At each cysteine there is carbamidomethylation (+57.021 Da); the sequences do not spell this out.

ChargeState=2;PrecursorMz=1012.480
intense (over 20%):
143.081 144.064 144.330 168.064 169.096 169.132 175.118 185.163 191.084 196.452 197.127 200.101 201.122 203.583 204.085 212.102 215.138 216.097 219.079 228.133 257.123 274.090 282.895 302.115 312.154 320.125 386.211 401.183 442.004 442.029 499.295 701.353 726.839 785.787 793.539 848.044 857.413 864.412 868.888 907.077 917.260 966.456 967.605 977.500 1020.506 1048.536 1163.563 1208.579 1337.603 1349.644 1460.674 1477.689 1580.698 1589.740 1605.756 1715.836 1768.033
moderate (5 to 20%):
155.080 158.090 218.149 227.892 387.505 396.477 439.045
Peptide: SMTVQQWDAIYSDLPNR
Probability correct: 0.99
Theoretical neutral mass: 2022.9469 Da; Matched intensity: 51%; Bonds covered: 13 of 16; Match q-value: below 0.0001; Protein: Phosphoacetylglucosamine mutase (PGM3, A0A671WXV4); Protein's organism: Sparus aurata; Precursor neutral mass: 2022.945 Da; Order not shown by the fragments: S1-M2, S12-D13, P15-N16
Interpreted peaks: y1 (175.118), y3 (386.211), y4 (499.295), y6 (701.353), y7 (864.412), y8 (977.500), y9 (1048.536), y10 (1163.563), y11 (1349.644), y12 (1477.689), y13 (1605.756), b2 (219.079), b3 (320.125), y1-NH3 (158.090), y12-NH3 (1460.674), b3-H2O (302.115), b4-H2O (401.183), a2 (191.084), int TV (201.122), int PN (212.102), int VQ (228.133), int QQ (257.123)

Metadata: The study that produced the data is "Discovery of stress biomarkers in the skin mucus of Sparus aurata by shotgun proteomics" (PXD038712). The sample derives from Sparus aurata. Conditions of this sample: material: skin mucus; treatment: hypoxia. Protease for the digest: trypsin. The experiment used Q Exactive as its mass spectrometer.